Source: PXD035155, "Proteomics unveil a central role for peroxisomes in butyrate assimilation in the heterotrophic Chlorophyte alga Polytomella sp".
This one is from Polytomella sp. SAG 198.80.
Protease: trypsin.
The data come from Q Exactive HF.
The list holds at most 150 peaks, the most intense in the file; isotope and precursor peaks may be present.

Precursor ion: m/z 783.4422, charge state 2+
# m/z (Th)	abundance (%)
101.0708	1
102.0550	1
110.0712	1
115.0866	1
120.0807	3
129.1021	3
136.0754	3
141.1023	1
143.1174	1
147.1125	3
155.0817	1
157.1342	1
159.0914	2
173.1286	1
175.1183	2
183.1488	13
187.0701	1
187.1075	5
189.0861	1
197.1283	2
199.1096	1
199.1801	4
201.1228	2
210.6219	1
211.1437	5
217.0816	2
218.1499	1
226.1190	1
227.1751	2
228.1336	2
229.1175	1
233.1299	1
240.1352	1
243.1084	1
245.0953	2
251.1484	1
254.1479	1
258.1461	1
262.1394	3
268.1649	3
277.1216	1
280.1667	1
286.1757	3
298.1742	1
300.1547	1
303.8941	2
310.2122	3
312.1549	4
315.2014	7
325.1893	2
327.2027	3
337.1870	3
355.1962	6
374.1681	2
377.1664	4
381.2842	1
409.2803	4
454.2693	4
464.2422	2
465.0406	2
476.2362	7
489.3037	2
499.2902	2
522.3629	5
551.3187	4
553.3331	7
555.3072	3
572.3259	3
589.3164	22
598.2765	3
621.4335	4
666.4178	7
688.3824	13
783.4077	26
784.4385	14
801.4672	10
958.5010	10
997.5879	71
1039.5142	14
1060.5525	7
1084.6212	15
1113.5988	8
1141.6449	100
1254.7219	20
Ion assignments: y11 = 1141.64, y9 = 997.59, y5 = 589.32, y12 = 1254.72, y10 = 1084.62, PI-CO internal = 183.15, y6 = 688.38, y7 = 801.47, y4 = 476.24, PIGS internal = 355.20, PI internal = 211.14, PVLVL internal = 522.36, a2 = 187.11, y3 = 377.17, PIGSPV internal = 551.32, b3 = 312.15, PVLVLV internal = 621.43, PVLV internal = 409.28, VPI internal = 310.21, y2 = 262.14, PIG internal = 268.16, y1-H2O = 129.10, y1 = 147.11, VP internal = 197.13, b5-H2O = 464.24, IGS-H2O internal = 240.14, IGS internal = 258.15
Potential peptides:
#1 DVPIGSPVLVLVDDK (almost certain)
PTMs: none | Calculated mass: 1564.8712 Da | Precursor mass error: -0.9 ppm | Bonds covered: 11 of 14 | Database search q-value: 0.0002 | Protein match: Acetyltransferase component of pyruvate dehydrogenase complex (PPAR00522_LOCUS18700, A0A7S0YMC2) | Location: 230-244 | Order taken from the database: D1-P3, P7-V8